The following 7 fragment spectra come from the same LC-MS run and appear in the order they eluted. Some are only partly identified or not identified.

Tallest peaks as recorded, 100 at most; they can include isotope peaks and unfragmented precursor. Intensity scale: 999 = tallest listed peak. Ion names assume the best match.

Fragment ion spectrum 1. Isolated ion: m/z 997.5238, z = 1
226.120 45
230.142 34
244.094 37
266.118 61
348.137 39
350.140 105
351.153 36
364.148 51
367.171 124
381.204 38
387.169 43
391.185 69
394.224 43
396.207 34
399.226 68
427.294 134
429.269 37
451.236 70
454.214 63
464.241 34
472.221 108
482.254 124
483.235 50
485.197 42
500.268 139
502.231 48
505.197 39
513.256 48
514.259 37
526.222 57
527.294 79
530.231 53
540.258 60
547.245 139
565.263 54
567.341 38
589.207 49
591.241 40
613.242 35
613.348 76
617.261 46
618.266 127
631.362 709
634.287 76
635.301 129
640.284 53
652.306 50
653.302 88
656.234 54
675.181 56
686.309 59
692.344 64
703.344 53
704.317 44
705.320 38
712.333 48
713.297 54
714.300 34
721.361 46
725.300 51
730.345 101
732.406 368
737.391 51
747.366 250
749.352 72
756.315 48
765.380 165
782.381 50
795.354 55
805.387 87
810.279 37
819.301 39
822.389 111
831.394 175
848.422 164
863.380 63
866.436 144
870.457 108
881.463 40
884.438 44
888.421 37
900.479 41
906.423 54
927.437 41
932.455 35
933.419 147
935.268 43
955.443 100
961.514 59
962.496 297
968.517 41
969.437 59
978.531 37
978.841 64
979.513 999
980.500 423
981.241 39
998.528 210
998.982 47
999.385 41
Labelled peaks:
266.118,b2
367.171,b3
399.226,PTSI internal
500.268,PTSIT internal
547.245,b5-H2O
565.263,b5
613.348,y6-H2O
631.362,y6
634.287,b6-H2O
652.306,b6
732.406,y7
737.391,a7
747.366,b7-H2O
765.380,b7
848.422,b8-H2O
866.436,b8
979.513,p-H2O
980.500,p-NH3
Leading candidate: QHTPTSITL
Conf.: 0.99
Chemical formula: C43H72N12O15
Bonds covered: 6 of 8

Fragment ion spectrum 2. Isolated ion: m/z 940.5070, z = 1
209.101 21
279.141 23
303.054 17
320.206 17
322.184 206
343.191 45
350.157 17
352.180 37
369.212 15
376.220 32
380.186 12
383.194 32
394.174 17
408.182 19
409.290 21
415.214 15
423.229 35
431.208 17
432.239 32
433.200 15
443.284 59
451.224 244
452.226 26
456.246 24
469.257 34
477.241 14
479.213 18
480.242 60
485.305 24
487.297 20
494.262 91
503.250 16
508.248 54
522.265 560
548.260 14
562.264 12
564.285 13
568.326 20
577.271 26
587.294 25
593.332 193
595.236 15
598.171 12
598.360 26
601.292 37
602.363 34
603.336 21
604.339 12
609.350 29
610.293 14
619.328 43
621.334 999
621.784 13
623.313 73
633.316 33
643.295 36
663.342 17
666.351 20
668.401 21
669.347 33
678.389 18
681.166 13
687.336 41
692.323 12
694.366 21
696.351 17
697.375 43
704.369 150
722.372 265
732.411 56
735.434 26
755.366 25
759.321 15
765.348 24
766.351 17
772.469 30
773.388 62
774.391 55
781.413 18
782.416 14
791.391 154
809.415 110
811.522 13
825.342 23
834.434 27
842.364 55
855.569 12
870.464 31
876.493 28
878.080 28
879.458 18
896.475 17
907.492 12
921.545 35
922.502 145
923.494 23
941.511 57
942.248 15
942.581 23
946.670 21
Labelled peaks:
209.101,b2
322.184,b3
380.186,HLE internal
423.229,a4
451.224,b4
452.226,b4 M+1
522.265,b5
593.332,a6
603.336,b6-H2O
604.339,b6-H2O M+1
619.328,y6
621.334,b6
704.369,b7-H2O
722.372,b7
732.411,y7
781.413,a8
782.416,a8 M+1
791.391,b8-H2O
809.415,b8
922.502,p-H2O
923.494,p-NH3
Leading candidate: AHLEAVTSL
Conf.: 0.99
Chemical formula: C41H69N11O14
Bonds covered: 7 of 8

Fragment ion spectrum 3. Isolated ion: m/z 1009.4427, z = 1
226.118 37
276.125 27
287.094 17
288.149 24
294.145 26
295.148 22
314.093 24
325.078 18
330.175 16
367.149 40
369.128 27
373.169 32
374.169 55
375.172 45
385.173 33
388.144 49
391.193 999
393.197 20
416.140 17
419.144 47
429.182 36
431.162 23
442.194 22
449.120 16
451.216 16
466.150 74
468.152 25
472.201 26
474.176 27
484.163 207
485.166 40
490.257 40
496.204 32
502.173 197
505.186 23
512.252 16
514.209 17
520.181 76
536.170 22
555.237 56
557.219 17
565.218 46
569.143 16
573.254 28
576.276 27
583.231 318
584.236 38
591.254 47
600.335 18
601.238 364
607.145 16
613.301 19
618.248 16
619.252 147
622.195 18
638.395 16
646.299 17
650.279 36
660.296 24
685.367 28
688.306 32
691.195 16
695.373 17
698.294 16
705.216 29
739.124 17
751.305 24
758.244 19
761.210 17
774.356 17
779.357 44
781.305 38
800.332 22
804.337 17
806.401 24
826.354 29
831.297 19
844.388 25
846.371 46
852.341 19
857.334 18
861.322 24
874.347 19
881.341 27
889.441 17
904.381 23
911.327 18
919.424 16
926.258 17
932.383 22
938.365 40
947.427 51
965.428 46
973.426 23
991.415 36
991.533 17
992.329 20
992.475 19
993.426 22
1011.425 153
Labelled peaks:
226.118,PQ internal
288.149,STV internal
294.145,y2
391.193,y3
419.144,b4
490.257,y4
502.173,b5-H2O
520.181,b5
591.254,a6
601.238,b6-H2O
619.252,b6
698.294,b7-H2O
826.354,b8-H2O
844.388,b8
904.381,y8-H2O
991.415,p-H2O
Leading candidate: SEDSTVPQF
Conf.: 0.98
Chemical formula: C43H64N10O18
Bonds covered: 5 of 8

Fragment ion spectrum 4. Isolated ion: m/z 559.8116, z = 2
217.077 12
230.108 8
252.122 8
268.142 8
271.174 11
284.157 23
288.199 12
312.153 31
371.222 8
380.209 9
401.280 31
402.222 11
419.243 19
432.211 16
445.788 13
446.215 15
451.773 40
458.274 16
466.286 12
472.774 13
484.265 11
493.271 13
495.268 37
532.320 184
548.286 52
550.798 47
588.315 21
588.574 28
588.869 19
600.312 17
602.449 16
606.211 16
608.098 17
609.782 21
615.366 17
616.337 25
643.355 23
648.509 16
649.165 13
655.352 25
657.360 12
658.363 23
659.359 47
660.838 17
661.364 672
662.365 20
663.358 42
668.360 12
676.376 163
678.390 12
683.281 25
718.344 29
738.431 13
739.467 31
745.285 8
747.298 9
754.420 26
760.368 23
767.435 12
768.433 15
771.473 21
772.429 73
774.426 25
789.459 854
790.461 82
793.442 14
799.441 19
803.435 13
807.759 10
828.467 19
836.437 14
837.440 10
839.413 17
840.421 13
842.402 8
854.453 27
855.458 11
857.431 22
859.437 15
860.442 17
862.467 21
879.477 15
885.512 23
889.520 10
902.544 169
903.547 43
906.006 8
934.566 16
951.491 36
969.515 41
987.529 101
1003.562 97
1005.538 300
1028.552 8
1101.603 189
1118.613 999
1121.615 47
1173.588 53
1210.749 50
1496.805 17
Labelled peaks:
217.077,b2
271.174,y2-NH3
288.199,y2
312.153,b3-H2O
371.222,IKE internal
401.280,y3
451.773,y7 2+
458.274,b4
532.320,y4
550.798,p-H2O 2+
643.355,y5-H2O
661.364,y5
662.365,y5 M+1
718.344,b6
771.473,y6-H2O
772.429,y6-NH3
789.459,y6
790.461,y6 M+1
885.512,y7-NH3
902.544,y7
903.547,y7 M+1
969.515,b8-H2O
987.529,b8
1003.562,y8
1118.613,p
Leading candidate: DTIKEMLRI
Conf.: 0.99
Chemical formula: C48H87N13O15S
Bonds covered: 8 of 8

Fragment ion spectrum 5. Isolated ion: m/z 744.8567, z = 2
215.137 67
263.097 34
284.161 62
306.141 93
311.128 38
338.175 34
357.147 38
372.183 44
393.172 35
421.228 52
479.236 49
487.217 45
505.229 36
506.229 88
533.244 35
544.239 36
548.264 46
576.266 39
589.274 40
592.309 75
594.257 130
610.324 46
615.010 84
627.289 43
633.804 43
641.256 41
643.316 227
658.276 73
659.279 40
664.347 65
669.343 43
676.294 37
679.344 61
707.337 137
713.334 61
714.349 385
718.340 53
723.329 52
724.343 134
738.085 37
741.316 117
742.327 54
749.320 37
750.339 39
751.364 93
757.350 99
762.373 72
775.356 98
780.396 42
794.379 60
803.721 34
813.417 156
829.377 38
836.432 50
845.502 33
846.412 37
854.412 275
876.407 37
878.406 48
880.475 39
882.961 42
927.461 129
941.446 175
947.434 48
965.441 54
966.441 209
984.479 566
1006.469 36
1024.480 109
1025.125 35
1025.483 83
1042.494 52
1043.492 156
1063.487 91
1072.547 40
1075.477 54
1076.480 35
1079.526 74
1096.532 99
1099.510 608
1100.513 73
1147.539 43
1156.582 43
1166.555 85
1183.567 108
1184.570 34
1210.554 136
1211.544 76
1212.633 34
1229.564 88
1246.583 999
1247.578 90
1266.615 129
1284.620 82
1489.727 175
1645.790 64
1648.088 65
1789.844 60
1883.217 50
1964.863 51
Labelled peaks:
215.137,a2
263.097,FD internal
306.141,y2
338.175,HIS internal
372.183,b3-H2O
393.172,y3
487.217,b4-H2O
505.229,b4
544.239,b5-H2O
633.804,b12-H2O 2+
643.316,y5
658.276,b6-H2O
659.279,b6-H2O M+1
676.294,b6
714.349,y6
757.350,b7-H2O
775.356,b7
813.417,y7
829.377,b8-NH3
846.412,b8
927.461,y8
965.441,b9-H2O
966.441,b9-NH3
984.479,y9
1079.526,b10-NH3
1096.532,b10
1099.510,y10
1100.513,y10 M+1
1166.555,b11-NH3
1183.567,b11
1184.570,b11 M+1
1229.564,y11-NH3
1246.583,y11
1247.578,y11 M+1
1266.615,b12-H2O
1284.620,b12
Leading candidate: EIFDGNVAHISTW
Conf.: 0.99
Chemical formula: C68H97N17O21
Bonds covered: 10 of 12

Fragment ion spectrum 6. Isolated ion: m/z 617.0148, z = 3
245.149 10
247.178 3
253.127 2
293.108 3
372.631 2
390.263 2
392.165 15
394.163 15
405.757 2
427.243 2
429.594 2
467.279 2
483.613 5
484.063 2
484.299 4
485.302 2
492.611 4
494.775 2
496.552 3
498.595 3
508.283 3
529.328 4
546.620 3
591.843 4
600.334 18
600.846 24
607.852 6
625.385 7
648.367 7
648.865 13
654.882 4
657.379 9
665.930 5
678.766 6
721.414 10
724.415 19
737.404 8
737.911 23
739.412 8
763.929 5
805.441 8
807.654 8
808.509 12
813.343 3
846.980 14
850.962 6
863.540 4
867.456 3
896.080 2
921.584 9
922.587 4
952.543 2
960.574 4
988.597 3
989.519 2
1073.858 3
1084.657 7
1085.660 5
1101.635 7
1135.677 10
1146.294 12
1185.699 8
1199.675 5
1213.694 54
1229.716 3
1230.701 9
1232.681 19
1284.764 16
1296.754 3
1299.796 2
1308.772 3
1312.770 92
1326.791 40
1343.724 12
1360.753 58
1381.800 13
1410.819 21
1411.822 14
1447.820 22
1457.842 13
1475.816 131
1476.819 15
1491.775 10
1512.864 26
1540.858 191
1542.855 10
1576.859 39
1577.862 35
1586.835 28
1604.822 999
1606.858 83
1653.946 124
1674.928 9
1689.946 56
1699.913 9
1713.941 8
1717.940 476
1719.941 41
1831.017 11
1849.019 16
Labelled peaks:
293.108,YE internal
392.165,b3
508.283,b8 2+
591.843,b10-NH3 2+
600.334,b10 2+
600.846,b10 2+ M+1
607.852,y10-H2O 2+
648.367,b11-NH3 2+
721.414,y6
850.962,b14-NH3 2+
1135.677,b10-CH4SO
1199.675,b10
1232.681,y10
1284.764,a11
1312.770,b11
1411.822,b12-CH4SO
1447.820,a12
1457.842,y12
1475.816,b12
1476.819,b12 M+1
1540.858,b13-CH4SO
1576.859,a13
1577.862,a13 M+1
1586.835,b13-H2O
1604.822,b13
1653.946,b14-CH4SO
1689.946,a14
1699.913,b14-H2O
1717.940,b14
1849.019,p
Leading candidate: MLM[+15.9949]PKKNRIAIYELL
Conf.: 0.50
Alternatives: M[+15.9949]LMPKKNRIAIYELL (confidence 0.35)

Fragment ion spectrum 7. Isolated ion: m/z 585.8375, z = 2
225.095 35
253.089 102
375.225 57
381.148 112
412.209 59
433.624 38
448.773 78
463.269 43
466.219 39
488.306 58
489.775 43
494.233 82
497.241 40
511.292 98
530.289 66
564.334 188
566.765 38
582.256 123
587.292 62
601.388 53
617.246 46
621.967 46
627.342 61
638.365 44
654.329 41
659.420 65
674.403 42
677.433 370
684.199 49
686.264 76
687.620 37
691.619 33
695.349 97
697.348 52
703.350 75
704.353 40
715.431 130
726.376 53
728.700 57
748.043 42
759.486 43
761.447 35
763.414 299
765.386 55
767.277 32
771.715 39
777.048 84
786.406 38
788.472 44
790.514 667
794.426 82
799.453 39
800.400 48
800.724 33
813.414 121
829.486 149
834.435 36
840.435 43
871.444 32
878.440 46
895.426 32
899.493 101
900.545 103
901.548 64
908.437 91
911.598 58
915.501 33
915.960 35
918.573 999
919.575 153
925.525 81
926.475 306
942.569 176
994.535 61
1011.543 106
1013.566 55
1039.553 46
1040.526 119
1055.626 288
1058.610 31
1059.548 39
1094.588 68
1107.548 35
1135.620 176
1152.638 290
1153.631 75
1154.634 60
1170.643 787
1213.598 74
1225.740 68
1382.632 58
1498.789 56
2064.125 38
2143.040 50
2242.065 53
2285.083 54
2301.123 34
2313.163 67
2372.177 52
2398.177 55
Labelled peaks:
225.095,a2
253.089,b2
381.148,b3
494.233,b4
564.334,y4
677.433,y5
763.414,b6
790.514,y6
918.573,y7
919.575,y7 M+1
926.475,b7
1039.553,b8
1055.626,y8
1170.643,p
Leading candidate: DHQLLRYLL
Conf.: 0.90
Chemical formula: C54H87N15O14
Bonds covered: 8 of 8

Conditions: In terms of species, the sample is from Homo sapiens. Pleural effusion cells lysed; HLA class I complexes immunoprecipitated with W6/32 on Protein A resin, eluted with 10% acetic acid, filtered through a 5 kDa cutoff; Evosep One Whisper 20 SPD, timsTOF Pro 2 DDA with iRT peptides. There was no protease digestion in this experiment. The peptides were measured on Bruker Daltonics timsTOF series.